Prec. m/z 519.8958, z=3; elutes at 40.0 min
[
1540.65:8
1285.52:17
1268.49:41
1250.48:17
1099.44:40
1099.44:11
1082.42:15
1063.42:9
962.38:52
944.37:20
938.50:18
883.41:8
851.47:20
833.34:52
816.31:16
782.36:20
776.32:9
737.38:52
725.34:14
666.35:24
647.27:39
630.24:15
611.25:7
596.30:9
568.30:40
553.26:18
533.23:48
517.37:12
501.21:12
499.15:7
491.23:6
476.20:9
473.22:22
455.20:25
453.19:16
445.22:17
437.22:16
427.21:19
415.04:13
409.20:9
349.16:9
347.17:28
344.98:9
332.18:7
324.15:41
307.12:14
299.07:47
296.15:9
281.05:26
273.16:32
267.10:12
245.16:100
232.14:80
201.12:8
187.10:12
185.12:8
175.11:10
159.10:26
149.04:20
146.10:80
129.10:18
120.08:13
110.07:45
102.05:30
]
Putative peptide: [Delta:H(2)C(2)]-VFWHEGENGEDGR
ID confidence: fairly confident
Competing matches: -
Mods: an acetaldehyde adduct on the N-terminus; Monoisotopic mass: 1556.6644 Da; Error: +0.7 ppm; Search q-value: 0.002; Precursor neutral mass: 1556.666 Da; Residues whose order the peaks leave open: V1-F2, G9-E10, G12-R13
Annotated peaks: Imm-E at 102.05; Imm-H at 110.07; Imm-F at 120.08; y2 at 232.14; a2 at 245.16; b2 at 273.16; int(WH-CO) at 296.15; int(WH) at 324.15; y3 at 347.17; int(WHE) at 453.19; y5 at 533.23; a4 at 568.30; b4 at 596.30; y6-NH3 at 630.24; y6 at 647.27; b5 at 725.34; y7 at 776.32; b6 at 782.36; y8-NH3 at 816.31; y8 at 833.34; y9-H2O at 944.37; y9 at 962.38; y10-NH3 at 1082.42; y10 at 1099.44; y11-NH3 at 1268.49; y11 at 1285.52

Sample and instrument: Digestion was done with trypsin.